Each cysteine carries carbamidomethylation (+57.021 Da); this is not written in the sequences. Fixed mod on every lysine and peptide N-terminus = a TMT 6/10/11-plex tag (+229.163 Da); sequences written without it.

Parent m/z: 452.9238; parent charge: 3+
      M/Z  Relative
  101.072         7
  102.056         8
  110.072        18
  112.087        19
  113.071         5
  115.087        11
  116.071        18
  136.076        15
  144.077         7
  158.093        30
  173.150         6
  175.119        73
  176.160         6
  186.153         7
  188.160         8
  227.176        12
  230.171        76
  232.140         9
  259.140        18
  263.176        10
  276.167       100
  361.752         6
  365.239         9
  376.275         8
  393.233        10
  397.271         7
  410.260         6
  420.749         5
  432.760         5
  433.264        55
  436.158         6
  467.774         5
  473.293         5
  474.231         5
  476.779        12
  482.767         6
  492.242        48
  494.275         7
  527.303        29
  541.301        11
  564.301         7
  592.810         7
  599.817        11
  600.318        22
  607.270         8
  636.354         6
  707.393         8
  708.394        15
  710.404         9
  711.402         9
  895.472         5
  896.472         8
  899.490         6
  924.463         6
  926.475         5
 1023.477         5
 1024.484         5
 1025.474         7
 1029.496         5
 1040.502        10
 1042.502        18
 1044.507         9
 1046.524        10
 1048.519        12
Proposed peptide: YKDSETR, probability 99%
Modifications: only the fixed ones
Formula: C53[13C]8H99N13[15N]2O19
Error: +3.3 ppm
Organism: Mus musculus
Order not shown by the fragments: none
Peak assignments:
| m/z | ion |
|---|---|
| 175.119 | y_1+ |
| 276.167 | y_2+ |
| 492.242 | y_4+ |
| 607.270 | y_5+ |
| 482.767 | y_6++ |
| 393.233 | b_1+ |
| 433.264 | b_3++ |
| 476.779 | b_4++ |
| 541.301 | b_5++ |
| 158.093 | y_1-NH3+ |
| 259.140 | y_2-NH3+ |
| 474.231 | y_4-H2O+ |
| 467.774 | b_4-H2O++ |
| 365.239 | a_1+ |
| 473.293 | int KD |
| 102.056 | imm. E |
| 112.087 | imm. R-NH3 |
| 136.076 | imm. Y |
| 230.171 | cleaved tag |

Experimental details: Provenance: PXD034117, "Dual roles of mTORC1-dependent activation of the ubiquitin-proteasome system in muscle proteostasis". Species of origin: Mus musculus. The sample: material: skeletal muscle. Enzyme used for proteolysis: trypsin. Tandem mass spectra were obtained on Q Exactive HF.